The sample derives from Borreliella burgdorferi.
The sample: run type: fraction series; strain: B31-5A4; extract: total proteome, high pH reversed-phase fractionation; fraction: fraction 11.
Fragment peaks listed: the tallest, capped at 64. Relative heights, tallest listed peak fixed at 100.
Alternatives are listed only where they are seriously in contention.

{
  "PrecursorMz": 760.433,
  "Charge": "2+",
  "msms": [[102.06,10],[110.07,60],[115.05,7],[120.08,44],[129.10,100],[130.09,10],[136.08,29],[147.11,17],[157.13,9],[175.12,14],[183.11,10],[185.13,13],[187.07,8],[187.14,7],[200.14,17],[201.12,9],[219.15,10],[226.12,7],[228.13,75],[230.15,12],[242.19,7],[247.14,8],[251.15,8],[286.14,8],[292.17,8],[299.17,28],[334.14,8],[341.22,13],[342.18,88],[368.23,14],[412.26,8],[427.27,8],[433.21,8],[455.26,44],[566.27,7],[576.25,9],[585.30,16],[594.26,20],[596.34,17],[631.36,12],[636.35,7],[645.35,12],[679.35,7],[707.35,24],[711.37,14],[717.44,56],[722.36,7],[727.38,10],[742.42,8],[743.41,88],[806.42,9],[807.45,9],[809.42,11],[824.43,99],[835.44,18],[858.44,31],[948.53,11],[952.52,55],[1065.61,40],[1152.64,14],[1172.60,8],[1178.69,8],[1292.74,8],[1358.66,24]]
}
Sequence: [Acetyl]-ALN[Deamidated]IIKPSQGSHLV
Certainty: good, 90%
Mods: acetylation on the N-terminus and deamidation on N3
Chemical formula: C68H114N18O21
Calculated mass: 1518.8406 Da
Measured neutral mass: 1518.851 Da
Fragment assignments:
368.23 → y3
727.38 → y7
824.43 → y8
952.52 → y9
1178.69 → y11
1065.61 → b10
1152.64 → b11
645.35 → b12++
806.42 → y8-H2O
636.35 → b12-H2O++
594.26 → PSQGSH internal
110.07 → immonium H